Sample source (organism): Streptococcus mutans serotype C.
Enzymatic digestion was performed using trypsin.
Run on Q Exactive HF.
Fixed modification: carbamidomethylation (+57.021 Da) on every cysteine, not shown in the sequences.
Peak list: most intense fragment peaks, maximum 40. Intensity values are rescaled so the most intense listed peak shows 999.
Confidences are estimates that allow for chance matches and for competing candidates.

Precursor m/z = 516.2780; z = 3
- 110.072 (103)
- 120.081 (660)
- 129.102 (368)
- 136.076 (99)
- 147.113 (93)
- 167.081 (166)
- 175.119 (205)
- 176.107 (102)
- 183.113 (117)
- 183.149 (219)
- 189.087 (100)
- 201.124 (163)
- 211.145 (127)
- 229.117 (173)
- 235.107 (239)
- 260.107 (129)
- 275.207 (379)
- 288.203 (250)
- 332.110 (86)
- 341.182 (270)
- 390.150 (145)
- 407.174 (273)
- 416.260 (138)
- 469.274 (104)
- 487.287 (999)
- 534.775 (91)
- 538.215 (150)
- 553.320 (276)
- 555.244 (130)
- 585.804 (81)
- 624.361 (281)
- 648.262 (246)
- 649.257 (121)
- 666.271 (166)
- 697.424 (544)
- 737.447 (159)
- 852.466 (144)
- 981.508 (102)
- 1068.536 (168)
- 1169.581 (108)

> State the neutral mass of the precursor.
1545.812 Da, found by subtracting 1.00728 from the m/z and multiplying the difference by 3.

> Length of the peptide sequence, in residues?
It has 13 residues.

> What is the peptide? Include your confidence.
QMFMQLAPIPDKK (0.99)

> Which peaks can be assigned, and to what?
y_1 +K (147.113) | y_2 +K (275.207) | y_4 +PD (487.287) | y_6 +PI (697.424) | b_2 +QM (260.107) | b_3 +F (407.174) | b_4 +M (538.215) | b_5 +Q (666.271) | y_1-H2O (129.102) | y_4-H2O (469.274) | b_3-NH3 (390.150) | b_5-H2O (648.262) | int PI-CO (183.149) | int PI (211.145) | int PDK (341.182) | imm(F) (120.081)